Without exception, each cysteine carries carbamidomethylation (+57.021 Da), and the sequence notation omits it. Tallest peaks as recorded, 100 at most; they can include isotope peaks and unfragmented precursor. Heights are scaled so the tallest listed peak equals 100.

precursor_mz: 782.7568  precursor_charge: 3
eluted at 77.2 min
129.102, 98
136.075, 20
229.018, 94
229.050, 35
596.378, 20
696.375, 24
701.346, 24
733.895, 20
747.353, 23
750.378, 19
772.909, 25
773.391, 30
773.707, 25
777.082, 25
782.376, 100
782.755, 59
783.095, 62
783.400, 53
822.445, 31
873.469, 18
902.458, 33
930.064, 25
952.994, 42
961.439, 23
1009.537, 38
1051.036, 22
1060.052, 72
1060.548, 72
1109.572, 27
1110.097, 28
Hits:
* KVTLTCVAPLSGVDFQLRRGE (confidence 90%)
Modifications: only the fixed ones; Elemental formula: C102H172N30O31S; Mass error: -1.7 ppm; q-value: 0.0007; From protein: Alpha-1B-glycoprotein (A1BG, P04217); Protein positions: 227-247; Taxon: Homo sapiens; Measured neutral mass: 2345.249 Da
Fragment ions: 772.909 [y14^2], 822.445 [y15^2], 902.458 [y16^2], 952.994 [y17^2], 1009.537 [y18^2], 1060.052 [y19^2], 1109.572 [y20^2], 873.469 [b8], 1051.036 [y19-18^2], 777.082 [parent-17^3], 782.755 [parent^3], 783.095 [parent^3 13C], 1060.548 [y19^2 13C]

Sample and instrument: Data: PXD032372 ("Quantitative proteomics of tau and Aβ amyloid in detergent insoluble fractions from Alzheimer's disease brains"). Organism(s): Homo sapiens. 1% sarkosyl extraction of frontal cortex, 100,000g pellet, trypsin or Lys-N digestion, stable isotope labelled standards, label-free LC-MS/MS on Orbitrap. The protease used was Lys-N. The mass spectrometer used was Orbitrap Eclipse, with HCD as the fragmentation method.